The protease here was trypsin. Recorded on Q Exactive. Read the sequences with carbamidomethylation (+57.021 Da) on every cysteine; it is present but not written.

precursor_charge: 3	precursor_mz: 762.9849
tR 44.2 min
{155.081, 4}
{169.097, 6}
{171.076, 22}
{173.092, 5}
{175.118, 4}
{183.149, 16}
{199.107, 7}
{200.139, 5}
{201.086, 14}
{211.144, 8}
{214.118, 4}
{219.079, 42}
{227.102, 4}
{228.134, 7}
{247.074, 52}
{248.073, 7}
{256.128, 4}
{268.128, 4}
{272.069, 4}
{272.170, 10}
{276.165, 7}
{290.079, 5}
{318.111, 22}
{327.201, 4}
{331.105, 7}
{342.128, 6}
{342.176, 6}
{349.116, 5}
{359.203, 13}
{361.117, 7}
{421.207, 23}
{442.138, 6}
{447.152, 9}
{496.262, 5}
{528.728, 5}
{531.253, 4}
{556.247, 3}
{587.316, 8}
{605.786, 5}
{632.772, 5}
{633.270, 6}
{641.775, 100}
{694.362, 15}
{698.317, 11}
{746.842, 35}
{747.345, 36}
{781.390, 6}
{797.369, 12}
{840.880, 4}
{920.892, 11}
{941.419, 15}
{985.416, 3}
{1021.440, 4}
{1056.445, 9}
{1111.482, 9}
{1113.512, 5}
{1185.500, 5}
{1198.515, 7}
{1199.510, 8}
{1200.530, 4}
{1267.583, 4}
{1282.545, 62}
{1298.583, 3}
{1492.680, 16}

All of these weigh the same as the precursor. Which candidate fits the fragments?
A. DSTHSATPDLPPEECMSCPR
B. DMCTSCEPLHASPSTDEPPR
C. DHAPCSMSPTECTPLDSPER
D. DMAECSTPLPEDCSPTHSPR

Selected: D, DMAECSTPLPEDCSPTHSPR. The b and y ion matches total 2 for A, 3 for B, 1 for C and 22 for D.

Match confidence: 0.99
Fragment ions: [(173.092, "AE-28 internal"), (175.118, "y1"), (183.149, "PL-28 internal"), (199.107, "TP internal"), (201.086, "AE internal"), (211.144, "PL internal"), (219.079, "a2"), (227.102, "PE internal"), (247.074, "b2"), (272.069, "EC-18 internal"), (272.170, "y2"), (290.079, "EC internal"), (318.111, "b3"), (331.105, "CST-18 internal"), (342.128, "PED internal"), (342.176, "y3-17"), (349.116, "CST internal"), (359.203, "y3"), (361.117, "AEC internal"), (447.152, "b4"), (496.262, "y4"), (528.728, "y9(2+)"), (632.772, "y11-18(2+)"), (633.270, "y11-18(2+) M+1"), (641.775, "y11(2+)"), (694.362, "y6"), (698.317, "y12(2+)"), (746.842, "y13(2+)"), (747.345, "y13(2+) M+1"), (781.390, "y7"), (797.369, "y14(2+)"), (840.880, "y15(2+)"), (920.892, "y16(2+)"), (941.419, "y8"), (985.416, "y17(2+)"), (1056.445, "y9"), (1185.500, "y10"), (1282.545, "y11"), (1492.680, "y13")]